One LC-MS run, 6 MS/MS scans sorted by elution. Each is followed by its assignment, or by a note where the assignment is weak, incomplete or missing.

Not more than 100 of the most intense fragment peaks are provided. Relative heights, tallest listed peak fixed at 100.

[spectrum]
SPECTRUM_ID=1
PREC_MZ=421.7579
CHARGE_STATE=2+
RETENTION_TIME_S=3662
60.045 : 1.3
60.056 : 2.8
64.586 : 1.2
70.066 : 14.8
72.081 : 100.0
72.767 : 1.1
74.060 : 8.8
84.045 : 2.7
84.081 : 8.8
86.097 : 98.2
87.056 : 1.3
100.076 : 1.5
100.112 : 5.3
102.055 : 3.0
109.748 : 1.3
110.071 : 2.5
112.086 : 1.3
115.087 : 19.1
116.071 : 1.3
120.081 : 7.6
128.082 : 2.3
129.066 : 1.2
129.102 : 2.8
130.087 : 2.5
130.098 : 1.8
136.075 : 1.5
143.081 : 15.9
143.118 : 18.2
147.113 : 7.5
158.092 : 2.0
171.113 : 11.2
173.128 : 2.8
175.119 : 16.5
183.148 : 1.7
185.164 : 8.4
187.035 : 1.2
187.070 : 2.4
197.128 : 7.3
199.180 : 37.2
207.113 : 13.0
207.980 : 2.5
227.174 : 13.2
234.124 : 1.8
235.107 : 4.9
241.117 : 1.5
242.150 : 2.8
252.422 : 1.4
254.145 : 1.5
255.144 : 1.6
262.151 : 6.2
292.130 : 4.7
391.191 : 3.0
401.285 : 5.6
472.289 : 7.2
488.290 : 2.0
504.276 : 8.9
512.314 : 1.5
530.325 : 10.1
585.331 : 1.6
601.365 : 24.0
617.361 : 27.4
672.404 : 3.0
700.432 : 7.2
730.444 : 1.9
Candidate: AAVAELLR
ID confidence: 75%
Alternatives: none found
Ion assignments: {"72.081": "V immonium", "84.045": "E-H2O immonium", "86.097": "L/I immonium", "102.055": "E immonium", "112.086": "R-NH3 immonium", "115.087": "a2", "143.081": "b2", "143.118": "internal-AV-CO", "158.092": "y1-NH3", "171.113": "internal-AV", "175.119": "y1", "199.180": "internal-LL-CO", "227.174": "internal-LL", "242.150": "b3", "401.285": "y3", "512.314": "y4-H2O", "530.325": "y4", "601.365": "y5", "700.432": "y6"}

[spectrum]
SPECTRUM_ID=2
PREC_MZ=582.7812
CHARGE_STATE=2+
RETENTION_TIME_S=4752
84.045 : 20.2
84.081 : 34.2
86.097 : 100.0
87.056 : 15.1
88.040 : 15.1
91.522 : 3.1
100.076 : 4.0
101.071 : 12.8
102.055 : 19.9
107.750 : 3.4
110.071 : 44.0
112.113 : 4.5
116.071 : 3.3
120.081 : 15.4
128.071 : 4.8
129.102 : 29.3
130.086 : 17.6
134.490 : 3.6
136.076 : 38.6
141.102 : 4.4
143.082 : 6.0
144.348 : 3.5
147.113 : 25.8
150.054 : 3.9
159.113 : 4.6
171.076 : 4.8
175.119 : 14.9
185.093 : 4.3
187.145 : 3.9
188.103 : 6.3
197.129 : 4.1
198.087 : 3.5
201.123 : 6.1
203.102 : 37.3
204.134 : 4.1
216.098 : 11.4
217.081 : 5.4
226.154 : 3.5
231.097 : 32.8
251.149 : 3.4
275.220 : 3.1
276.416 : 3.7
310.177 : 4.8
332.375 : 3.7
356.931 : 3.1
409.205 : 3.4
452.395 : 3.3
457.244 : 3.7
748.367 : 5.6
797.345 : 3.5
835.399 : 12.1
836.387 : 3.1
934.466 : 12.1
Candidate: TEVSSGFFYK
ID confidence: 90%
Alternatives: none found
Ion assignments: {"84.045": "E-H2O immonium", "84.081": "K-NH3 immonium", "102.055": "E immonium", "120.081": "F immonium", "129.102": "y1-H2O", "130.086": "y1-NH3", "136.076": "Y immonium", "147.113": "y1", "203.102": "a2", "231.097": "b2", "310.177": "y2", "457.244": "y3", "748.367": "y6", "835.399": "y7", "934.466": "y8"}

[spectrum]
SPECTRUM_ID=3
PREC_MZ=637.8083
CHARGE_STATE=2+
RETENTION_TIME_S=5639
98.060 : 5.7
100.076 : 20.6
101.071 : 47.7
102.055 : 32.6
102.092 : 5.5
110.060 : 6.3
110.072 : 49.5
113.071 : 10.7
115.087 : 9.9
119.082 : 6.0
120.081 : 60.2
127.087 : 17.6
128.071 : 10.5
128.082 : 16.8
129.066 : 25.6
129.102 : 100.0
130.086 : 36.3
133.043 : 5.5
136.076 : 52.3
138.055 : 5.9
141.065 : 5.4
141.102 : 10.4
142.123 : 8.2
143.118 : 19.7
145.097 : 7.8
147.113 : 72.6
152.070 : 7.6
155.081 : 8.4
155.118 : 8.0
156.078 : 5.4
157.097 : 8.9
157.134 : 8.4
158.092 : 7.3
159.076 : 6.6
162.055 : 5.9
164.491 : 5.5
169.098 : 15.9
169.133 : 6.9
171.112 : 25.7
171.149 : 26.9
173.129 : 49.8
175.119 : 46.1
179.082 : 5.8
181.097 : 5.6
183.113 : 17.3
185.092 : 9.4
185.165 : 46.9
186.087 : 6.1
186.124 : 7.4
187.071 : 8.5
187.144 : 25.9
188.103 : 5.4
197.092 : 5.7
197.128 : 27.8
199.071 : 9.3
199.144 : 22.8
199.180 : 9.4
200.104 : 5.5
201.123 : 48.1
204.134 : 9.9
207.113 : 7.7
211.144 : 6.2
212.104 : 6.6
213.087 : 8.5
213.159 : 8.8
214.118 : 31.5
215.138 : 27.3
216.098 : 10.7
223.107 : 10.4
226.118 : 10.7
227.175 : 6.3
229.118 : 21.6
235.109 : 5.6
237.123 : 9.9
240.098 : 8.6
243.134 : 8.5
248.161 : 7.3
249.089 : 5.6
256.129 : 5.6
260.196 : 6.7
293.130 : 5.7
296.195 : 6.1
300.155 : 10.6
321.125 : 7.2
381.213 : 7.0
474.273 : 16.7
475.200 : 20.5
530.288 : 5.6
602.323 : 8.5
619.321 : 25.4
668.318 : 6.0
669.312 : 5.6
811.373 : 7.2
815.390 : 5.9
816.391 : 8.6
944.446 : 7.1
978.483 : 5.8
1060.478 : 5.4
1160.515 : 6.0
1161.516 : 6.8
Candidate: LTAGC[Carbamidomethyl]DYSLFK
ID confidence: 40%
Alternatives: none found
Ion assignments: {"120.081": "F immonium", "129.102": "y1-H2O", "130.086": "y1-NH3", "133.043": "C(cam) immonium", "136.076": "Y immonium", "147.113": "y1", "187.144": "a2", "197.128": "b2-H2O", "215.138": "b2", "1060.478": "y9", "1161.516": "y10"}

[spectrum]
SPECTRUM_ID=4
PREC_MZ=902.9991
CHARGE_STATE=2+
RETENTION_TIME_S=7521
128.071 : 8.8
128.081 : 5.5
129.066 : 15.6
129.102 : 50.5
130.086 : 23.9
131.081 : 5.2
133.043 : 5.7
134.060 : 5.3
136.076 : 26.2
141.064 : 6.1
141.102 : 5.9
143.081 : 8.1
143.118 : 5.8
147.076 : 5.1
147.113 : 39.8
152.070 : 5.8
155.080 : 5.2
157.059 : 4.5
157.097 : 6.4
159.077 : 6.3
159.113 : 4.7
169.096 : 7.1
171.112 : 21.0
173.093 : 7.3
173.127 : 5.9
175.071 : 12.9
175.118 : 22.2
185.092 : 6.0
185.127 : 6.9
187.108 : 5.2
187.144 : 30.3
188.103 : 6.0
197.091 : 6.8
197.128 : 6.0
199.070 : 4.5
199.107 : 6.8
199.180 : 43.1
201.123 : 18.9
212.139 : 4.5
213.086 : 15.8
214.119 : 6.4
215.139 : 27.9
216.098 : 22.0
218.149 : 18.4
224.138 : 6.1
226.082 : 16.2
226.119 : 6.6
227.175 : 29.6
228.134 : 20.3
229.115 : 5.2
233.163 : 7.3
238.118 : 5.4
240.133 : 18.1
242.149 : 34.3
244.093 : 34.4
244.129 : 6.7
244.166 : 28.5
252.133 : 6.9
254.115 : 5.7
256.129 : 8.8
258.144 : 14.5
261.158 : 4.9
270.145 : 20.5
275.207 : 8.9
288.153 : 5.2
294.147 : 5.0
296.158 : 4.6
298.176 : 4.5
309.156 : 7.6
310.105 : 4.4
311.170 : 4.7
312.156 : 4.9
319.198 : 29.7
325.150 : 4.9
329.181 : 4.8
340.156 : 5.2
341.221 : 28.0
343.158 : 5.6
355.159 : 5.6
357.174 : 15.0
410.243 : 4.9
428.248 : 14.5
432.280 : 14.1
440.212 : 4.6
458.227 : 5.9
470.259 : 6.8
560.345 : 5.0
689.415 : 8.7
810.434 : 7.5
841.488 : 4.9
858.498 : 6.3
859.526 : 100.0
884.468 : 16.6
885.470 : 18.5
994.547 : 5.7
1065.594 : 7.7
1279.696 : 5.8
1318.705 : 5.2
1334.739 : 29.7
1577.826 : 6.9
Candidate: no peptide assigned

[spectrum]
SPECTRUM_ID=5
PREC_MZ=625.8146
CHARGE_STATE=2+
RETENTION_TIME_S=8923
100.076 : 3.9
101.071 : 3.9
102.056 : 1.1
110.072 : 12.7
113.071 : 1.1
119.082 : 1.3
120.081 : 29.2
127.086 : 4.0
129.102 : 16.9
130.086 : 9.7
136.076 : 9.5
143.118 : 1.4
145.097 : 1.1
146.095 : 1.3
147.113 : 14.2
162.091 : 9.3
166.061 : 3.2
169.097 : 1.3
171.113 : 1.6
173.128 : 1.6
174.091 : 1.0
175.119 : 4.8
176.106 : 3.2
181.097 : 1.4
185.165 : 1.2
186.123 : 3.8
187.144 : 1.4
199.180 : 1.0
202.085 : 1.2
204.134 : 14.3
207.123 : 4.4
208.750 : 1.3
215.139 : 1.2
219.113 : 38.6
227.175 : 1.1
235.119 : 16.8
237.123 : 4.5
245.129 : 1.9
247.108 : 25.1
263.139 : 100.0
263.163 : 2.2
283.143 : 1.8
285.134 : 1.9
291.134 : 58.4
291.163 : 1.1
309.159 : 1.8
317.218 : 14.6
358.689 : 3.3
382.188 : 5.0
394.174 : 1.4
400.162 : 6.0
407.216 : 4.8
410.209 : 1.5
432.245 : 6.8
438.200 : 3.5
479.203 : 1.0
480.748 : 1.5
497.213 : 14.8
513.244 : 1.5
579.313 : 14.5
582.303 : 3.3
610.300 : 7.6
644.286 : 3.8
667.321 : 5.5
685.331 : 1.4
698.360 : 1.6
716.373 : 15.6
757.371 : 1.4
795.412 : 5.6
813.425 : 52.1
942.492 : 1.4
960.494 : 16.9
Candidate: unassigned

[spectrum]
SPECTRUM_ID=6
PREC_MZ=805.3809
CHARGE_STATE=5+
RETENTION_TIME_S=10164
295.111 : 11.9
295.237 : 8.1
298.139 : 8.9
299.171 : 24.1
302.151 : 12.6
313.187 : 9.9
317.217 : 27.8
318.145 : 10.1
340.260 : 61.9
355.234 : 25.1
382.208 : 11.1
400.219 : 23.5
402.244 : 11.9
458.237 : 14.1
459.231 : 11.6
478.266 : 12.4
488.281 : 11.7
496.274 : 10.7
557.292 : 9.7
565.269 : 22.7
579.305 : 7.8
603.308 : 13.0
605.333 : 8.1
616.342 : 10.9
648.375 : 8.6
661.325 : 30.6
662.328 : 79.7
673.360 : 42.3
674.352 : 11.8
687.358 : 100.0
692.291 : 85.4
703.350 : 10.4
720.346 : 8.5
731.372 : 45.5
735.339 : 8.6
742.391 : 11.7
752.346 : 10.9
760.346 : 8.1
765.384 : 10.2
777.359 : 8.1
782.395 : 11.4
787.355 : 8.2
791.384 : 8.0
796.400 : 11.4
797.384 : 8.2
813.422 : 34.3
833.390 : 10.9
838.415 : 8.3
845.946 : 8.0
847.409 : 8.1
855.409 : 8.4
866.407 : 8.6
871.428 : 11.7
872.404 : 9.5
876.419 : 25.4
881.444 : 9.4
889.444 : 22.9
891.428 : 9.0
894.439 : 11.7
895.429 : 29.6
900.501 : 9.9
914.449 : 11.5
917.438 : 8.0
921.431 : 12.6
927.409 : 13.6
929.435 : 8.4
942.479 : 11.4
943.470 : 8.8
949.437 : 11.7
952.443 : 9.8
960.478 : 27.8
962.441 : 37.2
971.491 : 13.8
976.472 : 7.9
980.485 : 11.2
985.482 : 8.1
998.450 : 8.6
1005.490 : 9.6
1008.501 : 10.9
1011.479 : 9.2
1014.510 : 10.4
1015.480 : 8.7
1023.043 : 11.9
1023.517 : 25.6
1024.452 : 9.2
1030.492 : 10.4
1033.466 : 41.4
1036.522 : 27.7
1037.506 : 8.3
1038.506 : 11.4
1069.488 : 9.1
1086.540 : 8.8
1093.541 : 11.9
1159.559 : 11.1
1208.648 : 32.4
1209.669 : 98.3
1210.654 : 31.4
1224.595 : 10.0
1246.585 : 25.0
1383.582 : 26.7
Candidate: no confident match

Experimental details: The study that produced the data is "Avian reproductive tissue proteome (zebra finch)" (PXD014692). The origin of the sample is Taeniopygia guttata. Gonads dounced in RIPA buffer, 150 µg protein run on NuPAGE gel, 4 molecular-weight fractions per sample, in-gel trypsin digestion, StageTip desalting; EASY-nLC 1200 C18 215-min gradient, Q Exactive HF Top20 DDA, MaxQuant LFQ. The sample: run type: fraction series; extract: RIPA buffer protein extract, SDS-PAGE in-gel tryptic digest. Cleavage enzyme: trypsin. Dissociation method: HCD.